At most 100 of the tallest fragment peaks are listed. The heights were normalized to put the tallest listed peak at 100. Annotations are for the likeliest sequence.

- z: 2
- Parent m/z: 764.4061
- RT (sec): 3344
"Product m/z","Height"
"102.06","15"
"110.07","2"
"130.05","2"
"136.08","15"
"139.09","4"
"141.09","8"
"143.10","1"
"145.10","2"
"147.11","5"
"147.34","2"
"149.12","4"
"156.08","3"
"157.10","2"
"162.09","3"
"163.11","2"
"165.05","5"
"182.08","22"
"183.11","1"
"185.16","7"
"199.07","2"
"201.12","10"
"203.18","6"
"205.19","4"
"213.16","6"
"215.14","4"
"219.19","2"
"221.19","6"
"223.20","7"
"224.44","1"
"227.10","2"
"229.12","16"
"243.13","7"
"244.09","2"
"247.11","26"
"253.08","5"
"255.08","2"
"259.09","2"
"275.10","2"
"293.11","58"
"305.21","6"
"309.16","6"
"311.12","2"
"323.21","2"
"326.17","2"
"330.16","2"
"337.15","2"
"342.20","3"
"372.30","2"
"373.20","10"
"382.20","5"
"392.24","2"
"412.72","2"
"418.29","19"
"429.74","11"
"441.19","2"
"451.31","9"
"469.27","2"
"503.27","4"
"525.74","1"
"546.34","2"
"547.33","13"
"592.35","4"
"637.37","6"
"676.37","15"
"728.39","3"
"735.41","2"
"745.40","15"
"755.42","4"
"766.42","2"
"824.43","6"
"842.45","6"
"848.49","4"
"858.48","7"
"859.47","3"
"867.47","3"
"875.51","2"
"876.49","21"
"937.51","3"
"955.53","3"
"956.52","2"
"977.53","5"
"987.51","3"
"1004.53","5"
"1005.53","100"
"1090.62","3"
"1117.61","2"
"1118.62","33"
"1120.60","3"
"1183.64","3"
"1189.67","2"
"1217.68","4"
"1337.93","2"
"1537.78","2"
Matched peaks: 182.08: y1 | 311.12: y2 | 418.29: b1 | 547.33: b2 | 676.37: b3 | 876.49: b5 | 1005.53: b6 | 1118.62: b7 | 1217.68: b8 | 293.11: y2-H2O | 745.40: b4-H2O | 858.48: b5-H2O | 987.51: b6-H2O | 977.53: a6 | 1090.62: a7 | 183.11: int SL-H2O | 185.16: int LV-CO | 201.12: int SL | 213.16: int LV | 215.14: int LE-CO | 229.12: int VE | 243.13: int LE | 259.09: int EE | 330.16: int ESL | 342.20: int ELV | 102.06: imm. E | 136.08: imm. Y
Top hit: (itraq8)-LEESLELVEY
Confidence in the match: very strong
PTMs: an iTRAQ 8-plex tag on the N-terminus | Theoretical neutral mass: 1526.8023 Da | Error: -3.0 ppm | Cleavages seen: 8 of 9 | Cleavage: one end was not made by the enzyme | Order taken from the database: S4-L5

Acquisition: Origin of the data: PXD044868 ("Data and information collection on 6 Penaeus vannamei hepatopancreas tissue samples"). Organism: Penaeus vannamei. Digestion enzyme: trypsin. Instrument used: Q Exactive HF.